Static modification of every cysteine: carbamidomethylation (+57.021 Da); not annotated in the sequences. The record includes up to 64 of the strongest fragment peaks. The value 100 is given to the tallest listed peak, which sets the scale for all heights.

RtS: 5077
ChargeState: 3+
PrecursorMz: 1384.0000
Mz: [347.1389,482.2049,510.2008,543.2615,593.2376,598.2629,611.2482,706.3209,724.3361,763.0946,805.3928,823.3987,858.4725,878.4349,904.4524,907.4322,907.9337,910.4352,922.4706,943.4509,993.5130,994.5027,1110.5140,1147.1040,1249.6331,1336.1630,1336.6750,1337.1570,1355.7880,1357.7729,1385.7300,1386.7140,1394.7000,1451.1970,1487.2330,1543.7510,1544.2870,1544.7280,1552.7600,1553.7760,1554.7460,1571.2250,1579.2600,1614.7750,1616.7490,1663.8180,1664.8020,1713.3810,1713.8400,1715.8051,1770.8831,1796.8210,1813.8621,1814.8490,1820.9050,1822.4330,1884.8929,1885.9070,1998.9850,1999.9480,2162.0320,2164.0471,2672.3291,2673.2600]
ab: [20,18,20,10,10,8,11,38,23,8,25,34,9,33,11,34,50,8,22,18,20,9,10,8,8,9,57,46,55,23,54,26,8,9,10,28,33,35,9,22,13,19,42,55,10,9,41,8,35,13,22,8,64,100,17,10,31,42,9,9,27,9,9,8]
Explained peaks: no ion series assigned
ID: no confident match

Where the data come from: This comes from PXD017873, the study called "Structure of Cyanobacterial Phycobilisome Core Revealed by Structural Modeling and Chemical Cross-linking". The sample under study is from Synechocystis sp. PCC 6803 substr. GT-S. The study aims to model the structure of the cyanobacterial phycobilisome core and its coupling to the photosystems. Isolated phycobilisome core preparations were cross-linked with an isotope-coded cross-linker, and the cross-links were identified by mass spectrometry. The cross-link restraints were combined with homology modeling. Experimental condition: treatment: BS3 chemical cross-linking. Digestion was done with trypsin. The instrument in this experiment was Q Exactive HF.